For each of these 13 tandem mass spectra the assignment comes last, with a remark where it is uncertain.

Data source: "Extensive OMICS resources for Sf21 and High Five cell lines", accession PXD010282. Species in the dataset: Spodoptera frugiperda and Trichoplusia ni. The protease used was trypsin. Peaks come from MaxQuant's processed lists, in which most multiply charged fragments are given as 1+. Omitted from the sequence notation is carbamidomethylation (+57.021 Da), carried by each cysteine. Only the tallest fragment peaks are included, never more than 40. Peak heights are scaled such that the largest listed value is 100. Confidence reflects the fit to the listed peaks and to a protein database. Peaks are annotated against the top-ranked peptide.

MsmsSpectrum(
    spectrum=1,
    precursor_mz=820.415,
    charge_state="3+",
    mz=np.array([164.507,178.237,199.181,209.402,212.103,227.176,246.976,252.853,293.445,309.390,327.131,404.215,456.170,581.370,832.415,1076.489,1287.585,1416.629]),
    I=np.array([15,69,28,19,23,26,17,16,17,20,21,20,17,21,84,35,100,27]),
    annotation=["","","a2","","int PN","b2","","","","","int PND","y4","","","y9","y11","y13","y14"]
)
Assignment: ILLSVVSM(ox)LAEPNDESGANVDAAK
Probability correct: 0.90
Other candidates: none found
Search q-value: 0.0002

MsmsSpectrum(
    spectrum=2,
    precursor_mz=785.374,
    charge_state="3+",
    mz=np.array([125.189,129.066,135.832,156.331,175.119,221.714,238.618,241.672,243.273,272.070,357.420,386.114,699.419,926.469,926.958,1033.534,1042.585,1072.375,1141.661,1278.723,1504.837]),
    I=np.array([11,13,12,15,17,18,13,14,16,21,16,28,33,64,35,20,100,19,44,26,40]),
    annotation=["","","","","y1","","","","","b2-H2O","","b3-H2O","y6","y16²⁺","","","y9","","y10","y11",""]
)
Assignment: ECNVDSQDQHVTEIQVVTPR
Probability correct: 0.90
Other candidates: none found
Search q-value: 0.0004

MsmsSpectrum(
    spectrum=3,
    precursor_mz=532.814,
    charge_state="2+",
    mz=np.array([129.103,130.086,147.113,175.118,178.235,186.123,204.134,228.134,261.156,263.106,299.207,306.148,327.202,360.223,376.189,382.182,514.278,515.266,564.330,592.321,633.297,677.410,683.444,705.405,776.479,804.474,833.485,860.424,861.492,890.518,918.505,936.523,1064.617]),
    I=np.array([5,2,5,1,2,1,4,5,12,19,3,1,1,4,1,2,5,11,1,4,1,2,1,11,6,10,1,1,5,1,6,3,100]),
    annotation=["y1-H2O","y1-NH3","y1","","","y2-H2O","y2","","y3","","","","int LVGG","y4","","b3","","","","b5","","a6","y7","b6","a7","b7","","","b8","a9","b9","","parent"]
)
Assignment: (pyro)-QNRPILVGGK
Probability correct: 0.99
Other candidates: none found
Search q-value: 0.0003

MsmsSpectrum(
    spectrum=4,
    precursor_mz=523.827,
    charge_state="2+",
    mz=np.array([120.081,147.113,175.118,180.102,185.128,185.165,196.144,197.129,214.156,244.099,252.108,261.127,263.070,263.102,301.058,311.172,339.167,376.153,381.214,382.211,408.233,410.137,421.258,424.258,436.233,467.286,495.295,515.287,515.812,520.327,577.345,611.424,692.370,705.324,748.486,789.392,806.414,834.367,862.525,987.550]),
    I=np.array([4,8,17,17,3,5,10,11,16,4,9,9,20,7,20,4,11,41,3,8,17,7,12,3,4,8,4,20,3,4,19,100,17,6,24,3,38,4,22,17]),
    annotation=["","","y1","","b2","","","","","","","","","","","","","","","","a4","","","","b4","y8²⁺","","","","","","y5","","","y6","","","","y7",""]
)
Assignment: LANHPLLLR
Probability correct: 0.99
Other candidates: none found
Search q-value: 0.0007

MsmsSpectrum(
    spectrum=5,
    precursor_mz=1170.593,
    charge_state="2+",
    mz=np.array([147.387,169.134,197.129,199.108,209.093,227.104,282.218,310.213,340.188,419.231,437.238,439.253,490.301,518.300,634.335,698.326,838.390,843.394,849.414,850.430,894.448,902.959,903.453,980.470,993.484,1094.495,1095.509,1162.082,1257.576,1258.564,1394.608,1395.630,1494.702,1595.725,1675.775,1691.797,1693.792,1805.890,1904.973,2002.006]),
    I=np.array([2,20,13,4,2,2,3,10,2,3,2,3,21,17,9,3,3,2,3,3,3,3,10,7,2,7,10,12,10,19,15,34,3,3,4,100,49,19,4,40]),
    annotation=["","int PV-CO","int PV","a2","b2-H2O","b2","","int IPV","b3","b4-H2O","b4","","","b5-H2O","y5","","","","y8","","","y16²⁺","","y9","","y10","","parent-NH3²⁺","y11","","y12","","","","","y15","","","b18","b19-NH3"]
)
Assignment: EPIPVLPTVHYNMGGTPTNFR
Probability correct: 0.99
Other candidates: none found
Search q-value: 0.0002

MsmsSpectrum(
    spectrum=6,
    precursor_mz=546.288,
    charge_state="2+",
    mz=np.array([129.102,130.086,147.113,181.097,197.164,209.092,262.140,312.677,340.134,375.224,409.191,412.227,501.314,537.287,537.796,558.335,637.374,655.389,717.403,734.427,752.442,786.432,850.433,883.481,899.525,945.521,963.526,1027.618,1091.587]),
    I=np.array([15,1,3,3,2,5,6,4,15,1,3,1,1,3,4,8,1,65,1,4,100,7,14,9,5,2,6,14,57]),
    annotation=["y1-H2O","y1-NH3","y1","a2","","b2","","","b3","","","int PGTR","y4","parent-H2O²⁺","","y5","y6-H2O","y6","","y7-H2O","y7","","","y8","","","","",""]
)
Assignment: (pyro)-QPMPPGTRPK
Probability correct: 0.99
Other candidates: none found
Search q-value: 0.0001

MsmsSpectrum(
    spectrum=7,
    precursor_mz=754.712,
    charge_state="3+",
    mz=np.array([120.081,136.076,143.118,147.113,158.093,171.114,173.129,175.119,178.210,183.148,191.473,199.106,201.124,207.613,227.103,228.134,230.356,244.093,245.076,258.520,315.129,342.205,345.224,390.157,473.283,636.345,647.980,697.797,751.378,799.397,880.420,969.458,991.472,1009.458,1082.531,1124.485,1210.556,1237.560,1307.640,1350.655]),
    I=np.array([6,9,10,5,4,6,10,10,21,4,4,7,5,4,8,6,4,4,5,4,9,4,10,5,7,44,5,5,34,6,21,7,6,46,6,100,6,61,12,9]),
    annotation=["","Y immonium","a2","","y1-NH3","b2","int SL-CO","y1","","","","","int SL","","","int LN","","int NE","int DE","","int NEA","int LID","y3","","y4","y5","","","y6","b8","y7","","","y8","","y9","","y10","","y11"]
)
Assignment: AVNEALNSLLIDEEDYQGLR
Probability correct: 0.99
Other candidates: none found
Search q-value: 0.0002

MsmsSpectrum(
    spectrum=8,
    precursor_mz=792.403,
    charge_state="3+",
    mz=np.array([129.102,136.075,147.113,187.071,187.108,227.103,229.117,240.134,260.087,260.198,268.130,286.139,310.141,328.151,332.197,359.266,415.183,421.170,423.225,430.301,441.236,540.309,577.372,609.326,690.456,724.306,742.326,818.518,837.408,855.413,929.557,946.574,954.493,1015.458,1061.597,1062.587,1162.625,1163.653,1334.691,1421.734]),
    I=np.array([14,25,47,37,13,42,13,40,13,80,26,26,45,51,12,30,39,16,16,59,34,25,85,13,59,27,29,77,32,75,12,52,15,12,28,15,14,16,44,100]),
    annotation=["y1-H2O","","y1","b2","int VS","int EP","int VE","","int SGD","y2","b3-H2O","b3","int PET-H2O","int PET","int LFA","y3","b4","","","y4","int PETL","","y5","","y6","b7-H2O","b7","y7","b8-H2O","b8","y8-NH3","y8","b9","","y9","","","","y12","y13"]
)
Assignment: EGVEPETLVSGDTDQQLFAVLK
Probability correct: 0.99
Other candidates: none found
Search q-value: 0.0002

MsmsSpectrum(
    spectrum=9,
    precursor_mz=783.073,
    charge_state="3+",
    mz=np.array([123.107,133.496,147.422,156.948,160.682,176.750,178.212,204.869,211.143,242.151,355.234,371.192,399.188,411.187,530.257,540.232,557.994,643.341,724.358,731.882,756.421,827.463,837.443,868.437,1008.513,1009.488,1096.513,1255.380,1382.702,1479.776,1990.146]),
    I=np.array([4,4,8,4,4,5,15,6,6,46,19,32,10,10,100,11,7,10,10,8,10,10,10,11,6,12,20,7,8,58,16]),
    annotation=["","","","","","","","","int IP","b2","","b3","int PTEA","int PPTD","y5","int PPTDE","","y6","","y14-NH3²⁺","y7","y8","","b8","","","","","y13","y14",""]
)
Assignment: IQEVPTEAPPTDEIAIIPNGDK
Probability correct: 0.90
Other candidates: none found
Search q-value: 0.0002

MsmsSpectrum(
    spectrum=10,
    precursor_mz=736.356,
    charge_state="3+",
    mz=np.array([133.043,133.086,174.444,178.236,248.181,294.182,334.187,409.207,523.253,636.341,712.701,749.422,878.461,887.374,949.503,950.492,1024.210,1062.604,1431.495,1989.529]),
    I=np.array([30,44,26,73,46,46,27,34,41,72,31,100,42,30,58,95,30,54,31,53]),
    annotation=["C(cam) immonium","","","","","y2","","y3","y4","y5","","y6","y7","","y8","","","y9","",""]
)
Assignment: ETCPLTGQEELAEIINDFK
Probability correct: 0.90
Other candidates: none found
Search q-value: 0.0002

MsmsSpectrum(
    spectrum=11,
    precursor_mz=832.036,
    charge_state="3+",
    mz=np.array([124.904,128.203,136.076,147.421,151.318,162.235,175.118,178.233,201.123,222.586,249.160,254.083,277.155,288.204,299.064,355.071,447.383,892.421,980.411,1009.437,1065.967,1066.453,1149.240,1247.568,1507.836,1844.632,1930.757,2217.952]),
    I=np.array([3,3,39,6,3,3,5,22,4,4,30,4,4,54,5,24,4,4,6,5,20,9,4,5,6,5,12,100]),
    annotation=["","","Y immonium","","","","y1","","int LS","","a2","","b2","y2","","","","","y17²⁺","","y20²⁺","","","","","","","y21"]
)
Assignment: YLSGGGSFTCEGRDDAAEFADIR
Probability correct: 0.60
Other candidates: none found

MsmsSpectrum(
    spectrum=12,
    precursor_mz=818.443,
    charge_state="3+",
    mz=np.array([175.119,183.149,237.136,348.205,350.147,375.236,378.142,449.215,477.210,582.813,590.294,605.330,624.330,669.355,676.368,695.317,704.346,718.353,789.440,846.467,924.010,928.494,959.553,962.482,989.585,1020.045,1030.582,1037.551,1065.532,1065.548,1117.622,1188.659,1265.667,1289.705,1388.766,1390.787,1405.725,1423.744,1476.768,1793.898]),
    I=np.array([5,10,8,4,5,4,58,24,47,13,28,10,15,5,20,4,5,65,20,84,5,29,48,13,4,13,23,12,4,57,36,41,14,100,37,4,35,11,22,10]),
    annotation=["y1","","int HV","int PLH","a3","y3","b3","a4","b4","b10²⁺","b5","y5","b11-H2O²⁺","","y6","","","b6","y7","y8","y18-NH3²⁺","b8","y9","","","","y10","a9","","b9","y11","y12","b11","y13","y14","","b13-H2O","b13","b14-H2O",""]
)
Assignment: (pyro)-QEHVLQPLHVTASALGLATETVR
Probability correct: 0.99
Other candidates: none found
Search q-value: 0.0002

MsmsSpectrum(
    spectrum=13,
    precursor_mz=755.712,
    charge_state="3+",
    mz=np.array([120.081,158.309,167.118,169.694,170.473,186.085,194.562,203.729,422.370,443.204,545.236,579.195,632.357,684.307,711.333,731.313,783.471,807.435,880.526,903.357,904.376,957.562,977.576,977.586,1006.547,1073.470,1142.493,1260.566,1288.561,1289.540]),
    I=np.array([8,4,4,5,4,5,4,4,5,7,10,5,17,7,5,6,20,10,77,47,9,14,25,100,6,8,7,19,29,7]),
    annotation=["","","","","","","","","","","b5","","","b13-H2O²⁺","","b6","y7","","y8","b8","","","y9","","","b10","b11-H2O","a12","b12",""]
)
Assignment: RDSADWGDLGSQPPPSPLLTR
Probability correct: 0.90
Other candidates: none found
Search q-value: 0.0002